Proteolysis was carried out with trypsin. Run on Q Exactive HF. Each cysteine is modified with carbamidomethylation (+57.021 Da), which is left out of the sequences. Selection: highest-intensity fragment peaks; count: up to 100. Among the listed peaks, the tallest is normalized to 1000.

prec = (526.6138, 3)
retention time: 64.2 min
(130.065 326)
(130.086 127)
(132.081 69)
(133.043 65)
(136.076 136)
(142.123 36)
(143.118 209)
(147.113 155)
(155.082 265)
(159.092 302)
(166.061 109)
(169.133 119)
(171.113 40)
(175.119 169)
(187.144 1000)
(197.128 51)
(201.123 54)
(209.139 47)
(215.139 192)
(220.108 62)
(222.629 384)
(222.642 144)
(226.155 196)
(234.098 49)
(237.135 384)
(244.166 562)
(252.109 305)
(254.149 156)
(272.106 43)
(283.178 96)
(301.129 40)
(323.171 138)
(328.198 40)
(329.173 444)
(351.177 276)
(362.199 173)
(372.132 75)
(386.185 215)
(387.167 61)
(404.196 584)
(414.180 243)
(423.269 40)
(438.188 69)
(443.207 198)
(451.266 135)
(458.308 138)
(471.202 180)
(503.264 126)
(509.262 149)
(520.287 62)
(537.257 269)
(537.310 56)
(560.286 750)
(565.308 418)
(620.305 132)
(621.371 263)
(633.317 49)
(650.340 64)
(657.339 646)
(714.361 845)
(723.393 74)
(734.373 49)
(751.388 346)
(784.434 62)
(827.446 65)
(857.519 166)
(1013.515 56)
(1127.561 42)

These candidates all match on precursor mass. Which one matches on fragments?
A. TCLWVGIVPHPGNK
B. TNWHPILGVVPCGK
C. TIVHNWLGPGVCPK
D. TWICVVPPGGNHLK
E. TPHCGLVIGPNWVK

C fits best.

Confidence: high, 99%
Peaks accounted for: [(147.113, "y1"), (244.166, "y2"), (404.196, "y3"), (503.264, "y4"), (560.286, "y5"), (657.339, "y6"), (329.173, "y6++"), (714.361, "y7"), (827.446, "y8"), (1013.515, "y9"), (1127.561, "y10"), (215.139, "b2"), (451.266, "b4"), (565.308, "b5"), (751.388, "b6"), (130.086, "y1-NH3"), (226.155, "y2-H2O"), (386.185, "y3-H2O"), (387.167, "y3-NH3"), (197.128, "b2-H2O"), (187.144, "a2"), (423.269, "a4"), (723.393, "a6"), (143.118, "internal-LG-CO"), (155.082, "internal-GP"), (171.113, "internal-LG"), (209.139, "internal-VH-CO"), (237.135, "internal-VH"), (252.109, "internal-HN"), (254.149, "internal-PGV"), (301.129, "internal-NW"), (351.177, "internal-VHN"), (414.180, "internal-PGVC"), (438.188, "internal-HNW"), (537.257, "internal-VHNW"), (133.043, "C(cam) immonium"), (159.092, "W immonium")]